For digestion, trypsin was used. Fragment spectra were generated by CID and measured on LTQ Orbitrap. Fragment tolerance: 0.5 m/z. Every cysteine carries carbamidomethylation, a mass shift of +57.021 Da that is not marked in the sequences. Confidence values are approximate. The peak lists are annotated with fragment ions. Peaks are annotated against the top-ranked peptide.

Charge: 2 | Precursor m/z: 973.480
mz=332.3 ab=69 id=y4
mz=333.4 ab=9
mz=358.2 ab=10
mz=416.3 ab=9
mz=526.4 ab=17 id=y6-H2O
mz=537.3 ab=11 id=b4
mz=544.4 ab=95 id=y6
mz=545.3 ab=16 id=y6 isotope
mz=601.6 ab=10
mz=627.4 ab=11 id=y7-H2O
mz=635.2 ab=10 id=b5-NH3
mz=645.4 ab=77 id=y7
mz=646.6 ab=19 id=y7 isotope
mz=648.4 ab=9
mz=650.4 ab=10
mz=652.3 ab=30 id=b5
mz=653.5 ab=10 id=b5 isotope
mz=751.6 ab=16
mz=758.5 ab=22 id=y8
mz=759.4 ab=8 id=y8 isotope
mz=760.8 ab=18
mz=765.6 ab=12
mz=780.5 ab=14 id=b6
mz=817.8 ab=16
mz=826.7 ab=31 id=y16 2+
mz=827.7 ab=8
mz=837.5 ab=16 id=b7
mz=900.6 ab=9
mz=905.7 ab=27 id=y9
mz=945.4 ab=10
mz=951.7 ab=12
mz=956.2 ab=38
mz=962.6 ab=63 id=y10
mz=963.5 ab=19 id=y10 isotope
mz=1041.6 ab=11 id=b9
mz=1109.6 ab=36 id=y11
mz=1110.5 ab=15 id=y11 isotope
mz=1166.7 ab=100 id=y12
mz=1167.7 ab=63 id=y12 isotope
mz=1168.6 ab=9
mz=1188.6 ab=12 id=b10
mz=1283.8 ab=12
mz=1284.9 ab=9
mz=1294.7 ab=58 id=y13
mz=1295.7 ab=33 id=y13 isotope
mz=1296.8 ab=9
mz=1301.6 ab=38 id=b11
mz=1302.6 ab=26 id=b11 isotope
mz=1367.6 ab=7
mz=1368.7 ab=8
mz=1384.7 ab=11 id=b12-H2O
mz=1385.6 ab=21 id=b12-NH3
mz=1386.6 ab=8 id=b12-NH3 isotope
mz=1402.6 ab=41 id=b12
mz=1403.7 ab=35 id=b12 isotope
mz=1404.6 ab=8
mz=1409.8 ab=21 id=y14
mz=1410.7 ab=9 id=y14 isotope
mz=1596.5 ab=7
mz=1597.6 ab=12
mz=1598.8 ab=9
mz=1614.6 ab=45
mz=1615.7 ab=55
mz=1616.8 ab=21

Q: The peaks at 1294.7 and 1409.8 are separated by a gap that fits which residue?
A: For a gap of 115.1, the match is aspartate (D), with residue mass 115.0.

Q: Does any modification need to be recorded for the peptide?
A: No modifications to list.

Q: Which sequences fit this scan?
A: FFNQDKGFGFITPDGGAK
Estimated confidence: secure, 99%